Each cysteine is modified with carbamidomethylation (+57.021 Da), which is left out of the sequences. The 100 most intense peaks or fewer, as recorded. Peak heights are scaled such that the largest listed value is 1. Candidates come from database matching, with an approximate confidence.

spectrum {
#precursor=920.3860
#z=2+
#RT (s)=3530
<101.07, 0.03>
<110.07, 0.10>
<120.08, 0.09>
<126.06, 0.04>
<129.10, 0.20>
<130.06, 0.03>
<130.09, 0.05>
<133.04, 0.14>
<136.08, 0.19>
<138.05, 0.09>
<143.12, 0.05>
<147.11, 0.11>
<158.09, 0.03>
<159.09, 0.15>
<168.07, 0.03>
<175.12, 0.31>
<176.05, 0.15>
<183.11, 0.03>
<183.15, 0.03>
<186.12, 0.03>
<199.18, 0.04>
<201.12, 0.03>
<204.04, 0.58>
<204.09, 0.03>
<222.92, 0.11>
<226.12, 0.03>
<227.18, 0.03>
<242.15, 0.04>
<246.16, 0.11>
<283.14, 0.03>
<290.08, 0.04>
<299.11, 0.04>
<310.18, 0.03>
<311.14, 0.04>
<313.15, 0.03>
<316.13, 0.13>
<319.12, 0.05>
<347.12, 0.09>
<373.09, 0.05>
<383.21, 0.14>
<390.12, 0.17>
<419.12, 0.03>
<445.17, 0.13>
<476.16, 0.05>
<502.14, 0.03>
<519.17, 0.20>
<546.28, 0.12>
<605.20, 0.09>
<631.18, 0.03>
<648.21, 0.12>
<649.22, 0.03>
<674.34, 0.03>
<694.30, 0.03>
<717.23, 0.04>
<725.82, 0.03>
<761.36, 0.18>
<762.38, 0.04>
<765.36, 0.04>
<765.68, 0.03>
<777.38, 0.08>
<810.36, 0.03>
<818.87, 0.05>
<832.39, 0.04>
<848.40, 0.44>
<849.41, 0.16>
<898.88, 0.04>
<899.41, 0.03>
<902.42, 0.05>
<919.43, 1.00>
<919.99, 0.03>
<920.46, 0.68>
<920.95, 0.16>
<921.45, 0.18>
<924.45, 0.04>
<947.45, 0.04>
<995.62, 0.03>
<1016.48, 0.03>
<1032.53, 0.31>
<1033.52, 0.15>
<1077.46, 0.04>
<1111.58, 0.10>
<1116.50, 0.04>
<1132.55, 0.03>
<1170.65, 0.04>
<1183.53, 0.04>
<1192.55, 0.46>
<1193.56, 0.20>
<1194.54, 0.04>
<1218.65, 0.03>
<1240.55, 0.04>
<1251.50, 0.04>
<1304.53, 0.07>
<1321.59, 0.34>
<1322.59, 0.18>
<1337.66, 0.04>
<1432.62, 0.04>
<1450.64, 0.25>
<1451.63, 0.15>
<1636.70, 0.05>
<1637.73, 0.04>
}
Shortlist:
#1 [Carbamyl]-CWEECLASSQYHAR (90%)
Theoretical neutral mass: 1838.7465 Da; Precursor error: +6.0 ppm; Backbone bonds with an ion: 12 of 13; From protein: Xanthine dehydrogenase/oxidase (XDH, P47989); Protein's organism: Homo sapiens; Measured neutral mass: 1838.757 Da; Order not fixed by the main ion series: L6-A7
Explained peaks: 204.04 b1, 1192.55 y10, 848.40 y7, 1321.59 y11, 1032.53 y9, 175.12 y1, 1450.64 y12, 1193.56 y10 M+1, 519.17 b3, 136.08 immonium Y, 761.36 y6, 1322.59 y11 M+1, 390.12 b2, 849.41 y7 M+1, 1451.63 y12 M+1, 159.09 immonium W, 176.05 a1, 133.04 immonium C(cam), 383.21 y3, 316.13 internal WE, 445.17 internal WEE, 648.21 b4, 546.28 y4, 246.16 y2, 110.07 immonium H, 1636.70 y13, 902.42 y8-NH3, 818.87 y13^2, 290.08 internal EC, 1432.62 y12-H2O, 810.36 y13-NH3^2, 101.07 immonium Q, 725.82 y12^2, 674.34 y5, 158.09 y1-NH3, 649.22 b4 M+1, 419.12 internal EEC

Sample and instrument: The origin of the sample is Homo sapiens. The sample: material: liver tissue; method: LC-MS/MS, Q Exactive HF. Protease used: trypsin. The peptide ions were fragmented by HCD.